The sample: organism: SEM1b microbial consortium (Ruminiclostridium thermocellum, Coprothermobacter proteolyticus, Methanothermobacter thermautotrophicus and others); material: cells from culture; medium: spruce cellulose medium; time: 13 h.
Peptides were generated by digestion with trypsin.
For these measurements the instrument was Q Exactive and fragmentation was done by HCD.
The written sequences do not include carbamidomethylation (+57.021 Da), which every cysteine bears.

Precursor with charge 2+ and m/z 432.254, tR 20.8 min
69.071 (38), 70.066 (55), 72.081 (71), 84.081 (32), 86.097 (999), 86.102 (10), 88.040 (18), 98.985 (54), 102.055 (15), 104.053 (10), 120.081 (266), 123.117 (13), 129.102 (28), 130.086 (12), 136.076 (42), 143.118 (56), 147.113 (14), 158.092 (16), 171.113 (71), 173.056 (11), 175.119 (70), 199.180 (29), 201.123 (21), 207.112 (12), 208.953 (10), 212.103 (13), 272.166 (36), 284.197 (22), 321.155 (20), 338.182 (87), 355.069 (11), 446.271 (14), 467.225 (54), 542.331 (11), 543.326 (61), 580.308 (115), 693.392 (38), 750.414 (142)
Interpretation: IGILYER - very likely, 90%; else IGILEYR - long shot, 5%
Formula: C40H66N10O11
Monoisotopic mass: 862.4913 Da
Matched intensity: 64%
Backbone bonds with an ion: 5 of 6
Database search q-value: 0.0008
Species: Methanothermobacter thermautotrophicus
Precursor neutral mass: 862.493 Da
Order not fixed by the main ion series: Y5-E6
Marked peaks for the leading candidate:
69.071 38 none
70.066 55 none
72.081 71 none
84.081 32 none
86.097 999 immonium L/I
86.102 10 none
88.040 18 none
98.985 54 none
102.055 15 immonium E
104.053 10 none
120.081 266 none
123.117 13 none
129.102 28 none
130.086 12 none
136.076 42 immonium Y
143.118 56 a(2)
147.113 14 none
158.092 16 y(1)-NH3
171.113 71 b(2)
173.056 11 none
175.119 70 y(1)
199.180 29 none
201.123 21 none
207.112 12 none
208.953 10 none
212.103 13 none
272.166 36 none
284.197 22 b(3)
321.155 20 none
338.182 87 none
355.069 11 none
446.271 14 none
467.225 54 y(3)
542.331 11 b(5)-H2O
543.326 61 none
580.308 115 y(4)
693.392 38 y(5)
750.414 142 y(6)